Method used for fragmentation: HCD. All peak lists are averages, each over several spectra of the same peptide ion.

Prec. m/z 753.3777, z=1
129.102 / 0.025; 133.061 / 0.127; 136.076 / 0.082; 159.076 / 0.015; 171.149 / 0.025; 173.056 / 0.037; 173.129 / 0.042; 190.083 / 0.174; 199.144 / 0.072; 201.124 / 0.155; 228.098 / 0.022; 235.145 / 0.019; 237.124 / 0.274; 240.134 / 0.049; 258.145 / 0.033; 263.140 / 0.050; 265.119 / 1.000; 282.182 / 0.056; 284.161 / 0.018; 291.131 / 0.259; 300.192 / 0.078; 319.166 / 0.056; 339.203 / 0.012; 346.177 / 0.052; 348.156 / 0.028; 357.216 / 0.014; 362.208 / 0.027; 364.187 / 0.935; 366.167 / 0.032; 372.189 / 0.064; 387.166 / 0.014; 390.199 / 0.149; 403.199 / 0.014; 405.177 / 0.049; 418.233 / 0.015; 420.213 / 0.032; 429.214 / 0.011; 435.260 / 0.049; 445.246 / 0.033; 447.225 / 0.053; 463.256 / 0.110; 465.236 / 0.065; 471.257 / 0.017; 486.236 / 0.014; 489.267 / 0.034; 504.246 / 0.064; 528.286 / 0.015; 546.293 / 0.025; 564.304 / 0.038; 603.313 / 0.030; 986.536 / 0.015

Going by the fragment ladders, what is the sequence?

For precursor m/z 753.3777 and charge 1+: neutral mass 752.370 Da.

The y series goes from the C-terminus, and its starting value is water plus a proton (19.018):
y1 133.061: +114.043 = N
y2 190.083: +57.022 = G
y3 291.131: +101.048 = T
y4 390.199: +99.068 = V
y5 489.267: +99.068 = V
MH+ minus the last y ion: 264.11 = tentatively T + Y, order unknown

b ladder (N-terminus first), start = proton (1.007):
b2 265.119: +264.112 = tentatively T + Y, order unknown
b3 364.187: +99.068 = V
b4 463.256: +99.069 = V
b5 564.304: +101.048 = T
The last b ion falls 171.06 short of MH+ minus water, which corresponds to tentatively G + N, order unknown

Result: [gap 264.112]VVTGN, incomplete where a mass is shown.

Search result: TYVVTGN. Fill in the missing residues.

TY weighs 264.111, for the gap of 264.112.
Its calculated mass is 752.370 Da, and the precursor gives 752.370.

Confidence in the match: 99%
Matched peaks:
ion	m/z
b2	265.119
b3	364.187
a2	237.124
y3	291.131
y2	190.083
int VT	201.124
y4	390.199
y1	133.061
b4	463.256
imm. Y	136.076
int VVT	300.192
int VV	199.144
y4-H2O	372.189
int VVT-H2O	282.182
int YV	263.140
int VTG-H2O	240.134
a4	435.260
int VT-CO	173.129
b5	564.304
y5	489.267
b4-H2O	445.246
int VTG	258.145
b6-H2O	603.313
int YVV	362.208
b5-H2O	546.293
int VV-CO	171.149
int YV-CO	235.145
y5-H2O	471.257
int TG	159.076
int VVTG	357.216